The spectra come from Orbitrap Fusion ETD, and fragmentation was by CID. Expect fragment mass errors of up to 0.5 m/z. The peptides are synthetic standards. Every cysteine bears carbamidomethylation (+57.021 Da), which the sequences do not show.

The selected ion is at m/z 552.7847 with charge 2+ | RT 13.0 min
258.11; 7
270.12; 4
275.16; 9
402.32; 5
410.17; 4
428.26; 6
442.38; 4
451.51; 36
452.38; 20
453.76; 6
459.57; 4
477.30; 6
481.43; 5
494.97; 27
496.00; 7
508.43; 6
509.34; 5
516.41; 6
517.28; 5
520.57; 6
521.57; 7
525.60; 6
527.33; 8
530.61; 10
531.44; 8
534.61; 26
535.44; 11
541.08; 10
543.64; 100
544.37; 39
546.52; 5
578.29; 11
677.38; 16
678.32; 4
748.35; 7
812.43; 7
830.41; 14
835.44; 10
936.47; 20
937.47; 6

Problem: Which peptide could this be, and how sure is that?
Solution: PATSAVTSDQK (confidence 99%)

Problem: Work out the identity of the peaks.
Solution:
y(2) +QK: 275.16
y(4) +SD: 477.30
y(5) +T: 578.29
y(6) +V: 677.38
y(7) +A: 748.35
y(8) +S: 835.44
y(9) +T: 936.47
b(3) +PAT: 270.12
b(5) +SA: 428.26
b(6) +V: 527.33
b(9) +TSD: 830.41
y(2)-NH3: 258.11
b(5)-H2O: 410.17
b(9)-H2O: 812.43
precursor-H2O^2: 543.64
y(6) isotope: 678.32
y(9) isotope: 937.47

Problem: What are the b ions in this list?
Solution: b3, b5, b6 and b9.

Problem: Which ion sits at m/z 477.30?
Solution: m/z 477.30 is assigned as y(4), that is, the last 4 residues (SDQK), charge 1+.